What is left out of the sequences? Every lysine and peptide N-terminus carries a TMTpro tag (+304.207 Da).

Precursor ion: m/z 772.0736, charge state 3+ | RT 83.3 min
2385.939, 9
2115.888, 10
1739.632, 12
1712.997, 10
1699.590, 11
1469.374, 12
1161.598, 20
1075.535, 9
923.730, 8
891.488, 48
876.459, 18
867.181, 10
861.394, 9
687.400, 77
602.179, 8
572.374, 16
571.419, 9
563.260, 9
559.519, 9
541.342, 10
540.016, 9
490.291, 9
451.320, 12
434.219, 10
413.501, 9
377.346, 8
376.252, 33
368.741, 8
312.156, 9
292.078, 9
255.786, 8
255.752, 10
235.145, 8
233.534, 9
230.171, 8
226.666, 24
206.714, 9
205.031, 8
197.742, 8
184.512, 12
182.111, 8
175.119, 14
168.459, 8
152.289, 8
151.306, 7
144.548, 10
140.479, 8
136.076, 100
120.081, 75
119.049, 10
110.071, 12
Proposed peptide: APVDFGYVGIDSILEQMR - 0.99
Elemental formula: C98[13C]7H165N23[15N]2O31S
Bonds covered: 9 of 17
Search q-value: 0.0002
Source protein: Septin-9 (SEPTIN9, Q9UHD8)
Location: 272-289
Taxon: Homo sapiens
Precursor neutral mass: 2313.199 Da
Matched peaks: Imm-Y at 136.076, b4 at 687.400, Imm-F at 120.081, b6 at 891.488, b1 at 376.252, y10 at 1161.598, y7 at 876.459, b3 at 572.374, y1 at 175.119, y3 at 434.219, y4 at 563.260, internal PVD at 312.156

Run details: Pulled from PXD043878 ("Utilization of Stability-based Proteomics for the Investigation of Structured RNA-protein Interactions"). Derived from Homo sapiens. Experimental condition: strain: LNCaP; material: nuclear lysate. Proteins were subjected to digestion with trypsin. Fragmentation by HCD; spectra measured on Orbitrap Exploris 480.